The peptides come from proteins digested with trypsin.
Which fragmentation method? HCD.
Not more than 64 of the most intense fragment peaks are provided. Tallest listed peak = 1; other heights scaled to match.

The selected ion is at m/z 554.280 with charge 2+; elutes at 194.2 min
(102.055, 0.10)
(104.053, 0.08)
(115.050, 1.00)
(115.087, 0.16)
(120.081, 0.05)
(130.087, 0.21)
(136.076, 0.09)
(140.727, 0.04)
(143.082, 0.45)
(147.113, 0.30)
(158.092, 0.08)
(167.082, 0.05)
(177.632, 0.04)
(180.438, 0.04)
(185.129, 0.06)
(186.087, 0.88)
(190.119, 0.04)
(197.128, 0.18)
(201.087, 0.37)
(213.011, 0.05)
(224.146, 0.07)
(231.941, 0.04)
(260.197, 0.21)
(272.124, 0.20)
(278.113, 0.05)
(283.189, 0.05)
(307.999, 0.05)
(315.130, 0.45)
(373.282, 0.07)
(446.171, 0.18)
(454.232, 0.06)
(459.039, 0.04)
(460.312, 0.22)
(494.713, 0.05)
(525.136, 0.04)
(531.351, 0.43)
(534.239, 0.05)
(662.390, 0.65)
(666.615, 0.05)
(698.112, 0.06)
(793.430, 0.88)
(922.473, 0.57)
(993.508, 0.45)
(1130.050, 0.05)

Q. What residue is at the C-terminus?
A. Lysine, written K.

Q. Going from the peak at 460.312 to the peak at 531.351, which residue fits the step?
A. The match is alanine (A): gap 71.039, residue mass 71.037.

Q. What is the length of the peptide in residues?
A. Residue count: 10.

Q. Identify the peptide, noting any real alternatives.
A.
1) (carb)-AAEMMASLLK (firm)

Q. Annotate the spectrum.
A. imm. E at 102.055, imm. M at 104.053, b1 at 115.050, y1-NH3 at 130.087, y1 at 147.113, a2 at 158.092, b2 at 186.087, int AE at 201.087, y2 at 260.197, b3 at 315.130, y3 at 373.282, b4 at 446.171, y4 at 460.312, y5 at 531.351, y6 at 662.390, y7 at 793.430, y8 at 922.473, y9 at 993.508

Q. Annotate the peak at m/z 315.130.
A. The ion b3 gives the peak at m/z 315.130; it corresponds to the first 3 residues (AAE), charge 1+.

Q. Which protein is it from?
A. Kinesin-1 heavy chain (KIF5B, P33176), residues 551 to 560.

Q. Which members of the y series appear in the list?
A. y1, y2, y3, y4, y5, y6, y7, y8 and y9.

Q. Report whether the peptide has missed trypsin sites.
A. Zero missed sites.